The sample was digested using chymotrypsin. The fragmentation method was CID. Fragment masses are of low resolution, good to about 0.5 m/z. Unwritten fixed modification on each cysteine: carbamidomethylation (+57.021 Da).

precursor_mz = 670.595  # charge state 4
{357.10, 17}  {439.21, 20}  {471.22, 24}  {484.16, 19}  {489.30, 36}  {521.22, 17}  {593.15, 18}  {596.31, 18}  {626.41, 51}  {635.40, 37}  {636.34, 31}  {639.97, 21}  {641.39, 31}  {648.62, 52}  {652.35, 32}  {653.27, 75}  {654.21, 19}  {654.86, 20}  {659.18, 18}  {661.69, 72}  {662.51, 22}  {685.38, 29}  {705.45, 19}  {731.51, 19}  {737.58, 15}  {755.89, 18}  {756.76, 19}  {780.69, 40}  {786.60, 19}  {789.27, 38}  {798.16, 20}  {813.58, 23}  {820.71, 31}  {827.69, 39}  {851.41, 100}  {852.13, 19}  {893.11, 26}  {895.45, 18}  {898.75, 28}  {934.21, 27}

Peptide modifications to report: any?
The answer is no.

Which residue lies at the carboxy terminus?
A (alanine).

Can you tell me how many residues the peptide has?
26 residues in total.

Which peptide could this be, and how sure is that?
KADSSPVKAGVETTTPSKQSNNKYAA
Confidence in the match: 0.99

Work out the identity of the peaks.
895.45 → y8
654.86 → y12^2+
755.89 → y14^2+
820.71 → y15^2+
898.75 → y17^2+
934.21 → y18^2+
789.27 → y23^3+
827.69 → y24^3+
851.41 → y25^3+
489.30 → b5
685.38 → b7
813.58 → b8
893.11 → b18^2+
471.22 → b5-H2O or b10^2+

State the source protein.
Immunoglobulin lambda constant 2 (IGLC2, P0DOY2), residues 43 to 68 (shared; other genes: 1).

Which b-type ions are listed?
b5, b7, b8 and b18.

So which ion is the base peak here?
The ion at m/z 851.41 is y25^3+, corresponding to the last 25 residues (ADSSPVKAGVETTTPSKQSNNKYAA), charge 3+.